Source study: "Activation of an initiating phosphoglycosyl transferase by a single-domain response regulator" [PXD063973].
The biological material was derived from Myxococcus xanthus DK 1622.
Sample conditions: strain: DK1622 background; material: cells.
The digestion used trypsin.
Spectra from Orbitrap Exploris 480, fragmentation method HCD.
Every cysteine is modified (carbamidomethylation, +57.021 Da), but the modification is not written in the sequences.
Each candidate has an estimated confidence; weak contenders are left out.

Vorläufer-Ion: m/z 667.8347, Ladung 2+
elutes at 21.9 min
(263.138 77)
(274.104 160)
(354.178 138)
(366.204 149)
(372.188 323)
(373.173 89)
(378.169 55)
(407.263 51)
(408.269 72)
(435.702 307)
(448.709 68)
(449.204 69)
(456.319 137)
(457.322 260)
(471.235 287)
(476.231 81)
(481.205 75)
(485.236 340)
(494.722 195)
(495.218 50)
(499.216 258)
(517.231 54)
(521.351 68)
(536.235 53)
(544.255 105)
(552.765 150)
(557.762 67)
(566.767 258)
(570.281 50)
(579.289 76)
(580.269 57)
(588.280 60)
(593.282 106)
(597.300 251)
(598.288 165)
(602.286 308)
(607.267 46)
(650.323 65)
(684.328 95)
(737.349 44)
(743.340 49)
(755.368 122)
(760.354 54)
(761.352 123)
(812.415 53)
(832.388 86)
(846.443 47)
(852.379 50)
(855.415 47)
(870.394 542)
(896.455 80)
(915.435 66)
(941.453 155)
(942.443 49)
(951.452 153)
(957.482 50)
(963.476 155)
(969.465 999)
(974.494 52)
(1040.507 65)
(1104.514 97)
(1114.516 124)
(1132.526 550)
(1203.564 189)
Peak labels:
263.138 internal VY
274.104 internal SAD
354.178 b4-H2O
366.204 y3
372.188 b4
373.173 internal SADV
435.702 b10^2
449.204 internal ADVY
476.231 b11-H2O^2
485.236 b11^2
499.216 internal PGASAD
557.762 b12-H2O^2
566.767 b12^2
579.289 b7-H2O
580.269 b7-NH3
593.282 b13-H2O^2
597.300 b7
602.286 b13^2
684.328 b8
755.368 b9
852.379 b10-H2O
870.394 b10
951.452 b11-H2O
963.476 y10
969.465 b11
1114.516 b12-H2O
1132.526 b12
1203.564 b13
Candidate sequences:
* GGKEPGASADVYAL - secure
Mods: none; Elemental formula: C58H91N15O21; Monoisotopic mass: 1333.6514 Da; Matched intensity: 66%; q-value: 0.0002; Neutral mass: 1333.655 Da; Specificity: one end was not made by the enzyme; Order not shown by the fragments: G1-E4, P5-A7